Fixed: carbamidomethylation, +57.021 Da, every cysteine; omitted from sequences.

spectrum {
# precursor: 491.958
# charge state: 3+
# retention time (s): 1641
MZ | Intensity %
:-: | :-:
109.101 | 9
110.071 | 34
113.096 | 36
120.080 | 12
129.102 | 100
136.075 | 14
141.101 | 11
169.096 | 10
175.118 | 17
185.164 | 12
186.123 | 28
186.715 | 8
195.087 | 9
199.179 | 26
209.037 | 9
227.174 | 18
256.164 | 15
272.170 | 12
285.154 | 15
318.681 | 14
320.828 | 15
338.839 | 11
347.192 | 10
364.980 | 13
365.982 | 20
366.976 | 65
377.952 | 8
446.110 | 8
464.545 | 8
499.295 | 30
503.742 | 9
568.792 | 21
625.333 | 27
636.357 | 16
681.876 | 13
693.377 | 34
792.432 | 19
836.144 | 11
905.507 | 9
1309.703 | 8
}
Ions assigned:
110.071 imm H
169.096 b2-NH3
175.118 y1
186.123 b2
256.164 int(GVV)
272.170 y2
285.154 int(QGV)
318.681 y6²⁺
347.192 y7²⁺
499.295 y5
636.357 y6
693.377 y7
Candidates:
1) GKQGVVLVGHGGIPR | 99%
Elemental formula: C65H112N22O17
Share of listed intensity explained: 31%
Cleavages seen: 6 of 14
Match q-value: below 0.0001
Protein: Sirohydrochlorin cobaltochelatase (NITMOv2_0146, A0A0K2G6I7)
Position in protein: 2-16
Protein's organism: Nitrospira moscoviensis
Precursor neutral mass: 1472.852 Da
Residues the ladder does not order: G1-K2, Q3-V8, G11-I13

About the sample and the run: In terms of species, the sample is from Nitrospira moscoviensis. Sample conditions: run type: fraction series; strain: M-1; genome: NZ_CP011801.1; material: cells; medium: NOB mineral salts medium with nitrite; setting: membrane bioreactor, steady state; extract: soluble protein fraction, high pH reversed-phase fractionated; fraction: high pH fraction 6. Enzyme used for proteolysis: trypsin. MS instrument: Q Exactive.